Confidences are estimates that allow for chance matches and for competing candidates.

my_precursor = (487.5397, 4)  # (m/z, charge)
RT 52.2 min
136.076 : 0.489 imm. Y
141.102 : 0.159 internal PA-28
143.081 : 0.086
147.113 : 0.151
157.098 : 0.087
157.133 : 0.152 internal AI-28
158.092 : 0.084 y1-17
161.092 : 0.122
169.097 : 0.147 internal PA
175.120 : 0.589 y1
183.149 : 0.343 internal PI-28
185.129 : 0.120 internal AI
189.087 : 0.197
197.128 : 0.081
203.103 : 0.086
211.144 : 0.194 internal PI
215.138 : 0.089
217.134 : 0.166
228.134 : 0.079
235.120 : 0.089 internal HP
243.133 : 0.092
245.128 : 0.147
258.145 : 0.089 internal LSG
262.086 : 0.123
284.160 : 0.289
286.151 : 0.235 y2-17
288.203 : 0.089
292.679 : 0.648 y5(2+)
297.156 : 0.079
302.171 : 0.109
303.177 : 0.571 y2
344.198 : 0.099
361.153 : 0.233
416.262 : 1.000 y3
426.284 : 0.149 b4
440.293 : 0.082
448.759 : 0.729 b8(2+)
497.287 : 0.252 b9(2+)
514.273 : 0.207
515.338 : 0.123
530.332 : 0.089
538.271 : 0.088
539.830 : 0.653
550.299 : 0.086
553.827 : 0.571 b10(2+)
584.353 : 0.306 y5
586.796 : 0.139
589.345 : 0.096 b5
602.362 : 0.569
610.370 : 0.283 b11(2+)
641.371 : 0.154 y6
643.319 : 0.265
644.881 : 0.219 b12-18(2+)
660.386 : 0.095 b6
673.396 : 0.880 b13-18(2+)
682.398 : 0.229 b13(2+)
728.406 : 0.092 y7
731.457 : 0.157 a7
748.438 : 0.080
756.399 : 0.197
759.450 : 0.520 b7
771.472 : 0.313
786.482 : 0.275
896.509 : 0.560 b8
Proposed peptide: RVVAYAVHPILSGPAIQR, almost certain
Mods: none; Molecular formula: C89H147N27O22; Error: +4.3 ppm; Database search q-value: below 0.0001; Taxon: Myxococcus xanthus

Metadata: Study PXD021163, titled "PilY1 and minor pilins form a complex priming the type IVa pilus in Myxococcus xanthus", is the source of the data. The sample was obtained from Myxococcus xanthus DK 1622. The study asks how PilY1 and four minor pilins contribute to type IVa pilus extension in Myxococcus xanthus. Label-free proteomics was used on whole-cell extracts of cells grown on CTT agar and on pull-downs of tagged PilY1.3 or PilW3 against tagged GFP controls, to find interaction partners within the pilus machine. Conditions of this sample: strain: DK1622 derivative. Digestion was done with trypsin. Source instrument: Q Exactive.